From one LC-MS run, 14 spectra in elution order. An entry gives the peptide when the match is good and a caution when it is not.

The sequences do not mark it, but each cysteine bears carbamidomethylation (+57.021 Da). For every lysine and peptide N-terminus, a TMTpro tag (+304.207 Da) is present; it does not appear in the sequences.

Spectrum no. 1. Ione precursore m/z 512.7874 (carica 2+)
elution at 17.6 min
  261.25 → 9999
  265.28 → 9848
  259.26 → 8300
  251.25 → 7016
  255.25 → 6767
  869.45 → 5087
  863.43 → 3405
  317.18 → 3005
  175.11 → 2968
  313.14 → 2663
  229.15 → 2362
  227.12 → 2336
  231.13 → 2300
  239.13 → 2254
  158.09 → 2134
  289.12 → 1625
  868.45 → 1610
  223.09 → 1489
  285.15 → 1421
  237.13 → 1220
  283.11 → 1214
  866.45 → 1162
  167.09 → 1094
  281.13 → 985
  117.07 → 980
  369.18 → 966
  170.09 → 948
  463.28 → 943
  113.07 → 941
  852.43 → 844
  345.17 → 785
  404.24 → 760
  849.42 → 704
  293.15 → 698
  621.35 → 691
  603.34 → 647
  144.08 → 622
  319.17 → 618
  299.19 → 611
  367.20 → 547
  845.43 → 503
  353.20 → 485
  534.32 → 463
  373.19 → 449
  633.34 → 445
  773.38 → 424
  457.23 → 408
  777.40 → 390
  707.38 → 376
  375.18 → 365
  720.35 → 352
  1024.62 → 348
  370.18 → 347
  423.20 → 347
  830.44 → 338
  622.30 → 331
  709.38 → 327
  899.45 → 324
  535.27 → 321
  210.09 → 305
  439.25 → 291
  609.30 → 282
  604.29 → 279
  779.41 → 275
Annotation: y7+ at 633.34; b2+ +SA at 463.28; b3+ +A at 534.32; b4+ +S at 621.35; b6+ +SA at 779.41; y1-NH3+ at 158.09; b4-H2O+ at 603.34
Plausible peptides:
1) SAASSAAR (probable)
Modified residues: only the fixed ones
Calculated monoisotopic mass: 1023.5634 Da
Explained intensity: 5%
Bonds covered: 5 of 7

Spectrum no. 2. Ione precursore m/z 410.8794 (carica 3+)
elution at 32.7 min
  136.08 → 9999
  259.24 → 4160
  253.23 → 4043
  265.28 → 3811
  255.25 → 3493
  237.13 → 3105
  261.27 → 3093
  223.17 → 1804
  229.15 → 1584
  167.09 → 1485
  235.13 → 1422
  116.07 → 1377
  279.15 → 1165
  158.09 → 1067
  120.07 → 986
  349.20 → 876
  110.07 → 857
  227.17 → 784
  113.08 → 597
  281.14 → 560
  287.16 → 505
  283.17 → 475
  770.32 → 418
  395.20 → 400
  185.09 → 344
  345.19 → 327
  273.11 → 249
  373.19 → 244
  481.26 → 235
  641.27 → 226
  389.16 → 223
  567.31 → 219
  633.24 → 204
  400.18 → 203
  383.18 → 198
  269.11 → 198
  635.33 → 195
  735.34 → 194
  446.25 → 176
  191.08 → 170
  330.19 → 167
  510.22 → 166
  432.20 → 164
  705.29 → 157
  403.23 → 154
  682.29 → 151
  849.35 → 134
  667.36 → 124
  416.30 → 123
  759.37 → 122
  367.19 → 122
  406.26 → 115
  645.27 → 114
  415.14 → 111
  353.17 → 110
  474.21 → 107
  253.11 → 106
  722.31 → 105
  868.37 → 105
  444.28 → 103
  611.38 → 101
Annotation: y3+ +GYR at 395.20; y4+ +D at 510.22; y5+ +M at 641.27; y6+ +E at 770.32; Y immonium at 136.08
Plausible peptides:
1) REMDGYR (probable)
Modified residues: only the fixed ones
Calculated monoisotopic mass: 1229.6147 Da
Explained intensity: 21%
Bonds covered: 4 of 6

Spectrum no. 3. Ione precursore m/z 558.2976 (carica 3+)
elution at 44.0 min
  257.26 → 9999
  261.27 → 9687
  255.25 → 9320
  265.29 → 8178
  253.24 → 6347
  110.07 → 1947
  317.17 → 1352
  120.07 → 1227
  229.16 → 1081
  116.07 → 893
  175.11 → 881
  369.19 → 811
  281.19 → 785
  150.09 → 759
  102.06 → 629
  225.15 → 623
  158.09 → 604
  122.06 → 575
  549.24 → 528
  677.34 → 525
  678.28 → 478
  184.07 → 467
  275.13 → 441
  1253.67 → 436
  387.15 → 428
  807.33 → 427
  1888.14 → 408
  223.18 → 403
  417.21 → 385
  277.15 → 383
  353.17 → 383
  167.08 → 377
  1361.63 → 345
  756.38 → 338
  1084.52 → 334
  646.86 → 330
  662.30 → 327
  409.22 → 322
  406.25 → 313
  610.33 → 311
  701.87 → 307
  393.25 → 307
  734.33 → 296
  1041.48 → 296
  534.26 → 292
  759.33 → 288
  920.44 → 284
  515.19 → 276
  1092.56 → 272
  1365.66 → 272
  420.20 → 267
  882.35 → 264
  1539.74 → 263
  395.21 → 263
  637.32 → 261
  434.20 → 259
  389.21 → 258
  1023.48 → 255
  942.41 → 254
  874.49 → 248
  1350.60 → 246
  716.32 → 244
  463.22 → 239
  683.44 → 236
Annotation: y3+ +MNR at 420.20; y4+ +E at 549.24; y4++ at 275.13; y5+ +E at 678.28; y6+ +E at 807.33; b5+ at 1253.67; y1-NH3+ at 158.09; E immonium at 102.06
Plausible peptides:
1) EKEEEMNR (probable)
Modified residues: only the fixed ones
Calculated monoisotopic mass: 1671.8747 Da
Explained intensity: 5%
Bonds covered: 4 of 7

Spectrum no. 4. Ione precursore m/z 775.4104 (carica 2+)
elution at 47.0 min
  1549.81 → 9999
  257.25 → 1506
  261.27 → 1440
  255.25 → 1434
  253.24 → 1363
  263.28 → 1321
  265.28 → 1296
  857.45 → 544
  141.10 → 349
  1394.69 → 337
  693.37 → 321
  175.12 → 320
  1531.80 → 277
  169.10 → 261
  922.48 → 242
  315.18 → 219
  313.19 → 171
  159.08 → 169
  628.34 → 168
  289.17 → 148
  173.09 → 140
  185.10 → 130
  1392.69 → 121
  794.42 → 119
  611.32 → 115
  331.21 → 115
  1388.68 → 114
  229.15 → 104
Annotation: y1+ +R at 175.12; y3+ +GV at 331.21; y6+ +PAE at 628.34; y8+ +TQ at 857.45; b4+ at 693.37; b5+ +T at 794.42; b6+ +Q at 922.48; y6-NH3+ at 611.32; prec+ at 1549.81
Plausible peptides:
1) TTADTQPAEGVR (probable)
Modified residues: only the fixed ones
Calculated monoisotopic mass: 1548.8068 Da
Explained intensity: 52%
Bonds covered: 5 of 11

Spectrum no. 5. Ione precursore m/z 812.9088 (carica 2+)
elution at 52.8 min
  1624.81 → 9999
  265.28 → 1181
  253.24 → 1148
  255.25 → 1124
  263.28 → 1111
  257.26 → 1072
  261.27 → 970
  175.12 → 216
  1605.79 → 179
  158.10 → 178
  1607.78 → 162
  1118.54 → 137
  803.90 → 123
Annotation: y1+ +R at 175.12; y10+ at 1118.54; prec-H2O++ at 803.90; prec+ at 1624.81
Plausible peptides:
1) SDGNALTQEETR (uncertain)

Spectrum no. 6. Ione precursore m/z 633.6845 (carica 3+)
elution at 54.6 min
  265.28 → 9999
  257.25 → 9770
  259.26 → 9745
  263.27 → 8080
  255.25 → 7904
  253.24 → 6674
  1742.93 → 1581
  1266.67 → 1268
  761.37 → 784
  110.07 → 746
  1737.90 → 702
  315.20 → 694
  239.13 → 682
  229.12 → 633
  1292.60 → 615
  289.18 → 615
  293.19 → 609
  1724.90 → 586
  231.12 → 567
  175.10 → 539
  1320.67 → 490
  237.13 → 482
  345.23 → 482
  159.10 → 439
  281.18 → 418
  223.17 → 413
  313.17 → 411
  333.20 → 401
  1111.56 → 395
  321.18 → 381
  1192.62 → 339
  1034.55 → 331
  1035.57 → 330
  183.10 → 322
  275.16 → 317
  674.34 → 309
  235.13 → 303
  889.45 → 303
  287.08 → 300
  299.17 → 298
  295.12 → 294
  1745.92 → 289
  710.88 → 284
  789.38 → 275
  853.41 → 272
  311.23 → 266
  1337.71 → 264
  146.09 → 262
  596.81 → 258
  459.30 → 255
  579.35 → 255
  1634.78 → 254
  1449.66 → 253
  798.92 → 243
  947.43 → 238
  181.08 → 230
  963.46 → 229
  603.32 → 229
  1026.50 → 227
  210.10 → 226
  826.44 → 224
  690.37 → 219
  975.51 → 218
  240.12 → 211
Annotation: b8+ at 1192.62; b8++ at 596.81; b9+ +Q at 1320.67; b3-NH3+ at 674.34; b4-NH3+ at 761.37; b6-NH3+ at 975.51
Plausible peptides:
1) DRDSLTAEQQK (uncertain)

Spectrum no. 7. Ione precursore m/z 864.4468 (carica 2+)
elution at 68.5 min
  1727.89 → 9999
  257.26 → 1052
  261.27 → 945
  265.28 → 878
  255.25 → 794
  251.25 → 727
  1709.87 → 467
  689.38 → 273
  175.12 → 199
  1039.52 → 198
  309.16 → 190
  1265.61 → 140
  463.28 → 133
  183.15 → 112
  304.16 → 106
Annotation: y1+ +R at 175.12; y2+ +E at 304.16; y10+ at 1039.52; y12+ +PE at 1265.61; b2+ +GT at 463.28; b4+ +PE at 689.38; prec+ at 1727.89
Plausible peptides:
1) GTPEPGPINAADER (probable)
Modified residues: only the fixed ones
Calculated monoisotopic mass: 1726.8811 Da
Explained intensity: 68%
Bonds covered: 4 of 13

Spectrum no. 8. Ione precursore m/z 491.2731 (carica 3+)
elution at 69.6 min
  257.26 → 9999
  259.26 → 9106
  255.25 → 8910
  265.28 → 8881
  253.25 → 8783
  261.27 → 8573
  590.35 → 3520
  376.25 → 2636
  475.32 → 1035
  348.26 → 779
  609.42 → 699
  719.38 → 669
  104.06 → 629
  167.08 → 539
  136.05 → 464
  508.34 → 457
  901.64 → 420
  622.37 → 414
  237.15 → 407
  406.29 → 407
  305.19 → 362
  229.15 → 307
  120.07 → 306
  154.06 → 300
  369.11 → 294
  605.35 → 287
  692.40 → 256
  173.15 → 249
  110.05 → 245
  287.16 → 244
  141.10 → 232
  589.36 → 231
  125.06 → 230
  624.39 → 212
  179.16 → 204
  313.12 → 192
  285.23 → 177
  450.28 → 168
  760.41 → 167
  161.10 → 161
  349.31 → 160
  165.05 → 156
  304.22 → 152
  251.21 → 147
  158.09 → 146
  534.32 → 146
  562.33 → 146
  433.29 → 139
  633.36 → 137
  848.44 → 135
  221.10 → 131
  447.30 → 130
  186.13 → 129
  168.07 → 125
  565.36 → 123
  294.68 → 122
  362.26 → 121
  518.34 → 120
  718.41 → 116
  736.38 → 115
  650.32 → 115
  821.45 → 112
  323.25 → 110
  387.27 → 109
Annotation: y2+ +GK at 508.34; y3+ +N at 622.37; b1+ +A at 376.25; b2+ +V at 475.32; b3+ +D at 590.35; b4+ +E at 719.38; y3-NH3+ at 605.35; a1+ at 348.26; M immonium at 104.06
Plausible peptides:
1) AVDEMNGK (probable)
Modified residues: only the fixed ones
Calculated monoisotopic mass: 1470.7998 Da
Explained intensity: 14%
Bonds covered: 6 of 7

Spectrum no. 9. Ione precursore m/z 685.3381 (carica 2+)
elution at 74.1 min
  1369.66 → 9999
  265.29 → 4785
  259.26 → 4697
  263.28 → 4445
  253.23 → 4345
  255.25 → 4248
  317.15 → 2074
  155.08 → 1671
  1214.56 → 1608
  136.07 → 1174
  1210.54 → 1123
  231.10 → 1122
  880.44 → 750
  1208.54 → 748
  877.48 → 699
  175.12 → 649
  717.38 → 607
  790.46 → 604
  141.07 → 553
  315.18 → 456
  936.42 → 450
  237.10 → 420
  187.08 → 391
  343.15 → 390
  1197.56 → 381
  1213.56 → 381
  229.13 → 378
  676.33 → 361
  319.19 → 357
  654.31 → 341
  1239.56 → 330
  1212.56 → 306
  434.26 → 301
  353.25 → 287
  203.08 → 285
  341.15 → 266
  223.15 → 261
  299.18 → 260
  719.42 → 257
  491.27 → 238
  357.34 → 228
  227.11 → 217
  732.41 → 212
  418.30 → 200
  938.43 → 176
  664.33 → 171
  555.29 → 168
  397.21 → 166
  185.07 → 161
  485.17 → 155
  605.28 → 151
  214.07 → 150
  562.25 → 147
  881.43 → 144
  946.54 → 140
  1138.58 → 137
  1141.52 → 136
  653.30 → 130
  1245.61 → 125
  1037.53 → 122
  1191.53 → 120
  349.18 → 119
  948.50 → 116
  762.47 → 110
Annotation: y1+ +R at 175.12; y4+ +YWE at 653.30; y7+ +GPE at 936.42; b1+ +E at 434.26; b2+ +G at 491.27; b4+ +PE at 717.38; b5+ +Y at 880.44; prec-H2O++ at 676.33; prec+ at 1369.66; Y immonium at 136.07
Plausible peptides:
1) EGPEYWER (probable)
Modified residues: only the fixed ones
Calculated monoisotopic mass: 1368.6635 Da
Explained intensity: 26%
Bonds covered: 5 of 7

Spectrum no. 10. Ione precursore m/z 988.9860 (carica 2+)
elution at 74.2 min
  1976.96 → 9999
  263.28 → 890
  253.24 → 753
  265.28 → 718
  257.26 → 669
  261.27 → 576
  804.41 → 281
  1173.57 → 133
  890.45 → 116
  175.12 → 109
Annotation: y1+ +R at 175.12; y9+ at 890.45; y12+ +PAD at 1173.57; b5+ at 804.41; prec+ at 1976.96
Plausible peptides:
1) EPASDPADGAPQASGFR (uncertain)

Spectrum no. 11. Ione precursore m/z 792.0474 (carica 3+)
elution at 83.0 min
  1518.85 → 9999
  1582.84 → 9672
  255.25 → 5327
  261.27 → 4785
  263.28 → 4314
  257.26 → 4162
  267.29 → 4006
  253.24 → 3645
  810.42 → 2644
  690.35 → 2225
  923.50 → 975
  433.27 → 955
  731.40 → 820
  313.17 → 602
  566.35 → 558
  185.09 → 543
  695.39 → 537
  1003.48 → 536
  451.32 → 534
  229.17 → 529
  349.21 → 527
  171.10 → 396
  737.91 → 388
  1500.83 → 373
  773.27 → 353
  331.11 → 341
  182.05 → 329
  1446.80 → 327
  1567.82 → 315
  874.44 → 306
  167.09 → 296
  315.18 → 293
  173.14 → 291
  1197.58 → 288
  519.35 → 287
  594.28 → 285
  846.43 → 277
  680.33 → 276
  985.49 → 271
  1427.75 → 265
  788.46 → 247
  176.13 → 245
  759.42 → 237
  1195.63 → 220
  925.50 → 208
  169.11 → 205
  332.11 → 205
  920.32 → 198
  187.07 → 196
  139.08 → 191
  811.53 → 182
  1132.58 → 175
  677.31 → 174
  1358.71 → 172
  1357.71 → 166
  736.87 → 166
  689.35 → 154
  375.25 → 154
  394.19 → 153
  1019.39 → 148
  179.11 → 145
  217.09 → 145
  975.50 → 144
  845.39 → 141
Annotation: y1+ +K at 451.32; y2+ +D at 566.35; y3+ +E at 695.39; y4+ +D at 810.42; y5+ +I at 923.50; b1+ +Q at 433.27; b3+ +PC at 690.35; b5+ +PS at 874.44; b6+ +E at 1003.48
Plausible peptides:
1) QPCPSESDM(ox)VIDEDK (probable)
Modified residues: oxidation on M9
Calculated monoisotopic mass: 2373.1325 Da
Explained intensity: 14%
Bonds covered: 9 of 14

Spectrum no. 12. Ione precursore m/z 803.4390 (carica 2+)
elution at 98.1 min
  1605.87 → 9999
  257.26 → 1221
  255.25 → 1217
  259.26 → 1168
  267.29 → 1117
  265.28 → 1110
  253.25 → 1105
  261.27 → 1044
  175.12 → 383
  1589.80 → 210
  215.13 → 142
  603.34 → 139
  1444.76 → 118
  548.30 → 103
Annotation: y1+ +R at 175.12; y5+ at 603.34; b2+ +QD at 548.30; prec+ at 1605.87
Plausible peptides:
1) QDVIQDVEISR (probable)
Modified residues: only the fixed ones
Calculated monoisotopic mass: 1604.8694 Da
Explained intensity: 56%
Bonds covered: 3 of 10

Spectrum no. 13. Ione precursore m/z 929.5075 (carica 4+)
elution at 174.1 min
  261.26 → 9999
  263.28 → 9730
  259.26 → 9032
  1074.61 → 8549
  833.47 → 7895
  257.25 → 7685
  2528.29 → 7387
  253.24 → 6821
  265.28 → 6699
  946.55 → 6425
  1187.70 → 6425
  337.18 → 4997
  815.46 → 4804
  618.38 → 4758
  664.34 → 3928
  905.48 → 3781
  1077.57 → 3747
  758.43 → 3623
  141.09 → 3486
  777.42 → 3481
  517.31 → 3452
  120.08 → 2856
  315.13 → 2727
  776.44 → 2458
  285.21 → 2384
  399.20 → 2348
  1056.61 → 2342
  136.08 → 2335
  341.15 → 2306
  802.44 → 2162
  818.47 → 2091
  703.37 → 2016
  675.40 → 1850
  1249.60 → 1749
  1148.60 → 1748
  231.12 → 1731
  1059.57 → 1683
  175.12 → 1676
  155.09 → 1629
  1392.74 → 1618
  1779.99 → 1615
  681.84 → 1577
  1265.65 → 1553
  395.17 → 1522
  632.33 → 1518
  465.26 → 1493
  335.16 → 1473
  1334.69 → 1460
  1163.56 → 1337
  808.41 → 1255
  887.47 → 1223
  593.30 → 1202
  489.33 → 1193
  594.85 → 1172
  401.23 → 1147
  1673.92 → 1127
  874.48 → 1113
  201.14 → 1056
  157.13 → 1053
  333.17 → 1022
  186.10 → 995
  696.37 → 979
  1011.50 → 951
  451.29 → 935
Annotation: y1+ +R at 175.12; y4+ +LQT at 517.31; y5+ +D at 632.33; y6+ +A at 703.37; y7+ +V at 802.44; y10+ +FGA at 1077.57; y11+ +A at 1148.60; y25+ at 2528.29; b2+ +LA at 489.33; b3+ +E at 618.38; b4+ +G at 675.40; b5+ +T at 776.44; b6+ +G at 833.47; b7+ +L at 946.55; b8+ +Q at 1074.61; b9+ +I at 1187.70; b15+ at 1779.99; y10-H2O+ at 1059.57; b5-H2O+ at 758.43; b6-H2O+ at 815.46; b8-H2O+ at 1056.61; int(AAQQ) at 399.20; int(PPAAQQ) at 593.30; F immonium at 120.08
Plausible peptides:
1) LAEGTGLQIPPAAQQALQMSGSLAFGAVADLQTR (probable)
Modified residues: only the fixed ones
Calculated monoisotopic mass: 3713.9735 Da
Explained intensity: 43%
Bonds covered: 16 of 33

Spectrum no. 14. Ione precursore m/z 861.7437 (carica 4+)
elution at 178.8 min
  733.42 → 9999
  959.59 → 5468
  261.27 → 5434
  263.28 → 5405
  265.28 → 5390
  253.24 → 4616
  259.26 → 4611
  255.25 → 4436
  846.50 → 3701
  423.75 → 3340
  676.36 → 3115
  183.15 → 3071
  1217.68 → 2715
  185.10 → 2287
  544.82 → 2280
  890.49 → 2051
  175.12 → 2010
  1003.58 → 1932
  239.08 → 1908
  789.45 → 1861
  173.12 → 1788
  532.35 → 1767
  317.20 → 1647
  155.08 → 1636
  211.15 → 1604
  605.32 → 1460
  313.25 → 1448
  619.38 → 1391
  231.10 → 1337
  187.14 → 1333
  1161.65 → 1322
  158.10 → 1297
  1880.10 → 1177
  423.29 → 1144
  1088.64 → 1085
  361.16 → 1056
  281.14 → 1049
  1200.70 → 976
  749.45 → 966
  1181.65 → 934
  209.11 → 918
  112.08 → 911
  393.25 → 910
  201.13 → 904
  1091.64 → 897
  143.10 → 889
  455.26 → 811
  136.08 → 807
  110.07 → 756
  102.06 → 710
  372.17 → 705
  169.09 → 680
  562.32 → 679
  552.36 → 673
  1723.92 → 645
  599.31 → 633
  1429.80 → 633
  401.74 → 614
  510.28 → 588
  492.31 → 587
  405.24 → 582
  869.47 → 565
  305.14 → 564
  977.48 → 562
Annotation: y1+ +R at 175.12; y5+ at 605.32; y6+ +A at 676.36; y7+ +L at 789.45; y8+ +T at 890.49; y9+ +L at 1003.58; y11+ +SA at 1161.65; b3+ +GGI at 532.35; b4+ +S at 619.38; b5+ +N at 733.42; b6+ +I at 846.50; b7+ +L at 959.59; b8+ +E at 1088.64; b9+ +E at 1217.68; y18-H2O+ at 1880.10; b11-H2O+ at 1429.80; int(LEE) at 372.17; E immonium at 102.06
Plausible peptides:
1) GGISNILEEMVVQPLLVSVSALTLATETVR (probable)
Modified residues: only the fixed ones
Calculated monoisotopic mass: 3442.9281 Da
Explained intensity: 36%
Bonds covered: 14 of 29

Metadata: The sample under study is from Cricetulus griseus. Proteins were digested with trypsin. The instrument in this experiment was timsTOF Pro.